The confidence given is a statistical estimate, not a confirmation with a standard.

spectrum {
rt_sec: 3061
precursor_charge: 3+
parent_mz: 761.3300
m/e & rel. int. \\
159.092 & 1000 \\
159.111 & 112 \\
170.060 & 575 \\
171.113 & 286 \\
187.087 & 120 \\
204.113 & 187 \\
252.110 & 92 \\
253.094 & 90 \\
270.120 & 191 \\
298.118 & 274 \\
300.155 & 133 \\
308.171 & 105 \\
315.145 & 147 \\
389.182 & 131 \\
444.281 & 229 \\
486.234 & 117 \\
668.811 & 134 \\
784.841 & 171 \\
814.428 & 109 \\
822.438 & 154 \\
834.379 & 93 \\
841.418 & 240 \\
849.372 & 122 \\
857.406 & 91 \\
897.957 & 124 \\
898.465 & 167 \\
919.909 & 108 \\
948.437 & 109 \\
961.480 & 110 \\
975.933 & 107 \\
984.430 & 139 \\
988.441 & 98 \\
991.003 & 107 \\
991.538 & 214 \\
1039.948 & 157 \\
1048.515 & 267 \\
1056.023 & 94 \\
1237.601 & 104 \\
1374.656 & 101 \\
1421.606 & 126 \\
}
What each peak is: [(159.092, "Imm-W"), (252.110, "y2-H2O"), (253.094, "y2-NH3"), (270.120, "y2"), (298.118, "b2-NH3"), (315.145, "b2"), (784.841, "y13^2"), (834.379, "y14^2"), (857.406, "y7"), (919.909, "y16^2"), (984.430, "y17^2"), (988.441, "y8"), (1039.948, "y18-NH3^2"), (1421.606, "y12")]
Shortlist: {"WQQ(+0.98)GNVFSC(+57.02)SVMHEALHNH": "fairly high", "WQQGN(+0.98)VFSC(+57.02)SVMHEALHNH": "very low"}
The site of the modification is ambiguous.
Modifications: deamidation on Q3 and carbamidomethylation on C9
Formula: C98H140N30O30S2
Intensity explained: 39%
Precursor neutral mass: 2280.968 Da
Residues the ladder does not order: W1-Q2, G4-N5, S8-V11, H13-H17, N18-H19

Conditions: Organism: Homo sapiens. Sample details: material: serum antibodies; clinical group: pemphigus; extract: desmoglein affinity-purified (bound) fraction; method: LC-MS/MS, Q Exactive Plus. Note that fragmentation was by HCD.